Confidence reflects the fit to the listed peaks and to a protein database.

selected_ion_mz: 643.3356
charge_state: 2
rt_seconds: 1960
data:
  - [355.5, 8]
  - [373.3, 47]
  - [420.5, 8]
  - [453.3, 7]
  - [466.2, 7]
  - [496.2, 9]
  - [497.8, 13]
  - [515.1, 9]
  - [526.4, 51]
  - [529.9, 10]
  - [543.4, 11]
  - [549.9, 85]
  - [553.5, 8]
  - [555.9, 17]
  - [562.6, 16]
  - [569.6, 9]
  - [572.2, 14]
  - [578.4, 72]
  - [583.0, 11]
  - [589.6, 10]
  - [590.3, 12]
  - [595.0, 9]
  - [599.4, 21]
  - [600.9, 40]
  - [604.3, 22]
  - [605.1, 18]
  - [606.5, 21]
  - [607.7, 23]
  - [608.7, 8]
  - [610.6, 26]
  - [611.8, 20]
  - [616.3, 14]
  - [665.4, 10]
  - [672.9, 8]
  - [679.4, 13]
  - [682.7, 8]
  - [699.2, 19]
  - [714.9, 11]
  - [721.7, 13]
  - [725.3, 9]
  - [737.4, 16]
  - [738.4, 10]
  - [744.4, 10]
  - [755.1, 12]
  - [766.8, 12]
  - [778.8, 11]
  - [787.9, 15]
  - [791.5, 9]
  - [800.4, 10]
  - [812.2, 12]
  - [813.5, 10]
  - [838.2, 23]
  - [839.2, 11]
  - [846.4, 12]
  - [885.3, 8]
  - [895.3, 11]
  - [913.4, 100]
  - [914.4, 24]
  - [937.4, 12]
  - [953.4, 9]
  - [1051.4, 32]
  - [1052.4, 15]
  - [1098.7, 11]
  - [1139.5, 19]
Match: SFGGVTH[Carbamidomethyl]GLPEK, medium
Neutral mass: 1284.657 Da
Marked peaks:
373.3,y3
497.8,y9^2
526.4,y10^2
543.4,y5
725.3,b7-H2O
737.4,y6
738.4,y6+i
800.4,b8
913.4,b9
914.4,b9+i
937.4,y8
1051.4,y10
1052.4,y10+i
1139.5,b11

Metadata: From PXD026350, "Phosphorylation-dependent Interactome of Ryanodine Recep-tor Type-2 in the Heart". The sample under study is from Mus musculus. The protease here was trypsin. Instrument: LTQ Orbitrap Discovery (fragmentation by CID). Fragment m/z values are accurate only to about 0.5.